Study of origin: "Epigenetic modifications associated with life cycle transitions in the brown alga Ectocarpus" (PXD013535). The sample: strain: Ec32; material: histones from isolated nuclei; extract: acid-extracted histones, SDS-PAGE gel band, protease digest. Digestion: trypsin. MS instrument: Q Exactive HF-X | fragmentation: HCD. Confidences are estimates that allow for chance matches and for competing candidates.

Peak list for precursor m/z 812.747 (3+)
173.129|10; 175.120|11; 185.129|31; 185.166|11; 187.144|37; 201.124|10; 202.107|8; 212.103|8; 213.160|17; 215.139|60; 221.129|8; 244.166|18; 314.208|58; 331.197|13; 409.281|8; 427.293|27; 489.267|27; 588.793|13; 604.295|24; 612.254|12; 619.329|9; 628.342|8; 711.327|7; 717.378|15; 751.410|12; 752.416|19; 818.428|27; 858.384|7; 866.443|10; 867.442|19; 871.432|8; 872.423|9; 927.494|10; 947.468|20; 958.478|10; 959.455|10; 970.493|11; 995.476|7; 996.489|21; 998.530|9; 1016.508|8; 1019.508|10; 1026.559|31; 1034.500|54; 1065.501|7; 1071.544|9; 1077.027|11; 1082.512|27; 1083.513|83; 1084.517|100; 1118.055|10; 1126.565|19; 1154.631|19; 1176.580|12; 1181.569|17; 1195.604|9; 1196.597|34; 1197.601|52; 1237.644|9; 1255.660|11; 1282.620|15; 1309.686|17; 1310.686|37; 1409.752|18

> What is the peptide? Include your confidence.
AIVDGLRDSVQTFSETIDGTSPK, probability 0.99

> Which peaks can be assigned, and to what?
185.129 = b2, 244.166 = y2, 331.197 = y3, 489.267 = y5, 604.295 = y6, 619.329 = b12-H2O++, 628.342 = b12++, 717.378 = y7, 818.428 = y8, 927.494 = b9, 947.468 = y9, 1019.508 = y19++, 1026.559 = b10, 1034.500 = y10, 1077.027 = y20++, 1118.055 = y21-NH3++, 1126.565 = y21++, 1181.569 = y11, 1237.644 = b12-H2O, 1255.660 = b12, 1282.620 = y12
Likely interfering peptide: TIVLISEDGSFLTAR/2 at m/z 811.45, with 175.120 = y1, 215.139 = b2, 314.208 = b3, 427.293 = b4, 751.410 = y7, 866.443 = y8, 995.476 = y9, 1082.512 = y10, 1195.604 = y11